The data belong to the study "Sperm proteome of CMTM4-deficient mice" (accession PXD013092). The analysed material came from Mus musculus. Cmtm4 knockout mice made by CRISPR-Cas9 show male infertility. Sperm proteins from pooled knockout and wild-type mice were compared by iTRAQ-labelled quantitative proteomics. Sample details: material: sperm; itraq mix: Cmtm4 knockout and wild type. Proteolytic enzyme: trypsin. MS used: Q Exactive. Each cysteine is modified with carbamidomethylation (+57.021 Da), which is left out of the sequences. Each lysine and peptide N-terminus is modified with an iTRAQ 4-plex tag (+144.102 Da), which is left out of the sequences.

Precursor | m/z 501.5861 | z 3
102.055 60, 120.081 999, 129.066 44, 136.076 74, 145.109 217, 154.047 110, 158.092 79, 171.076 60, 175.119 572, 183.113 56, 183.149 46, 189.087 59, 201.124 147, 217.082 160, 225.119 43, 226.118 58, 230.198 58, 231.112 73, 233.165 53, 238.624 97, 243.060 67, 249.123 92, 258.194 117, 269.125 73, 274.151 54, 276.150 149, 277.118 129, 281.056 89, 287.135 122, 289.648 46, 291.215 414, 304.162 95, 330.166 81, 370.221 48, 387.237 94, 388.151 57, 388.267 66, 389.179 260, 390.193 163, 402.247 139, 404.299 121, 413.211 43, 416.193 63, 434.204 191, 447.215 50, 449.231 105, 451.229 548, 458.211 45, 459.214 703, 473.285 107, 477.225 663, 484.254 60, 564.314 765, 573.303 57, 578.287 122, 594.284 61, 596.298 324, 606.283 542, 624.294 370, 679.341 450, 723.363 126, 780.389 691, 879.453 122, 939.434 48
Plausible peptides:
1. MNSFVTDIFER [0.99]
Chemical formula: C64[13C]3H103N16[15N]O20S
Theoretical neutral mass: 1501.7357 Da
Mass error: +0.5 ppm
Matched intensity: 76%
Cleavages seen: 10 of 10
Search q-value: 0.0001
Species: Mus musculus
Peptide ends: one end was not made by the enzyme
Assignments:
120.08	immonium F
564.31	y4
459.21	b3-H2O
780.39	y6
477.23	b3
175.12	y1
451.23	y3
606.28	b4-H2O
679.34	y5
624.29	b4
596.30	a4
145.11	tag ion
434.20	y3-NH3
390.19	b2
217.08	internal-TD
276.15	b1
201.12	internal-VT
277.12	internal-FE
723.36	b5
287.14	y2-NH3
879.45	y7
449.23	a3
304.16	y2
249.12	internal-FE-CO
330.17	internal-TDI
158.09	y1-NH3
102.06	immonium E
189.09	internal-TD-CO
226.12	y3++
183.11	internal-VT-H2O
274.15	y4-NH3++
939.43	b7